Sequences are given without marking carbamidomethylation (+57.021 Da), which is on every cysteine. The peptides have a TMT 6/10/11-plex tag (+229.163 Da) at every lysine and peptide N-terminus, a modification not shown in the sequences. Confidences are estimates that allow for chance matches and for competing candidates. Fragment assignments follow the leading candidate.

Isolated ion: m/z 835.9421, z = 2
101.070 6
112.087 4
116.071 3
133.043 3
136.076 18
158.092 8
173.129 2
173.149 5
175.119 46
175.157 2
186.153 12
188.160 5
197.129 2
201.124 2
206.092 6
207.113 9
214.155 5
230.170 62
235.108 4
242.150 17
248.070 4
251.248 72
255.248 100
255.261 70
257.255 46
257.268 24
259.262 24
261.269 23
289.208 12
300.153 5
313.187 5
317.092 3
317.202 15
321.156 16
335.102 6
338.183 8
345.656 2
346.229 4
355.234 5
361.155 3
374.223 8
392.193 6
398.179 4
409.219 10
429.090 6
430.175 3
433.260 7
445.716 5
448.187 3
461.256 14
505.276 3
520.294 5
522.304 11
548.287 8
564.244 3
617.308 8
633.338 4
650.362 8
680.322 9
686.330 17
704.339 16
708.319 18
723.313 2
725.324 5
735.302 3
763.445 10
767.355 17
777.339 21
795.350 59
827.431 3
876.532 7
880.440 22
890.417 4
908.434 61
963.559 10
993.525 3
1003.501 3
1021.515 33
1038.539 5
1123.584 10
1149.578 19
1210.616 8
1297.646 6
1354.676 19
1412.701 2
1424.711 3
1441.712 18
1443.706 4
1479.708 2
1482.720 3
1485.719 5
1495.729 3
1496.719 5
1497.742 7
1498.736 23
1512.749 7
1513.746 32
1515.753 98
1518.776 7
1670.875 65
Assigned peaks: 175.119 (y1 +R); 338.183 (y2 +Y); 409.219 (y3 +A); 522.304 (y4 +L); 650.362 (y5 +Q); 763.445 (y6 +L); 876.532 (y7 +L); 963.559 (y8 +S); 1123.584 (y9 +C); 1210.616 (y10 +S); 1297.646 (y11 +S); 1354.676 (y12 +G); 317.202 (b1 +S); 374.223 (b2 +G); 461.256 (b3 +S); 548.287 (b4 +S); 708.319 (b5 +C); 795.350 (b6 +S); 908.434 (b7 +L); 1021.515 (b8 +L); 1149.578 (b9 +Q); 158.092 (y1-NH3); 321.156 (y2-NH3); 392.193 (y3-NH3); 505.276 (y4-NH3); 633.338 (y5-NH3); 777.339 (b6-H2O); 890.417 (b7-H2O); 1003.501 (b8-H2O); 289.208 (a1); 346.229 (a2); 433.260 (a3); 520.294 (a4); 680.322 (a5); 767.355 (a6); 880.440 (a7); 993.525 (a8); 827.431 (precursor-NH3 2+); 1670.875 (precursor); 313.187 (int. QLA); 317.092 (int. SSC-H2O); 335.102 (int. SSC); 355.234 (int. LLQ); 361.155 (int. CSL); 448.187 (int. SCSL); 101.070 (immonium Q); 112.087 (immonium R-NH3); 133.043 (immonium C(cam)); 136.076 (immonium Y); 230.170 (whole tag)
Top candidate: SGSSCSLLQLAYR, near certain
Modifications: only the fixed ones
Molecular formula: C68[13C]4H120N19[15N]O23S
Matched intensity: 49%
Bonds covered: 12 of 12
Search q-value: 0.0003
Measured neutral mass: 1669.870 Da

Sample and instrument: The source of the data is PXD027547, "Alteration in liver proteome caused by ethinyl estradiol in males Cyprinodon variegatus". The sample was taken from Cyprinodon variegatus. Experimental condition: run type: fraction series; material: liver; sex: male; TMT mix: 5 ethinyl estradiol 100 ng/L pools and 5 solvent control (DMSO) pools; time: 7 days exposure. Digestion protease: trypsin. Data acquired on LTQ Orbitrap Elite.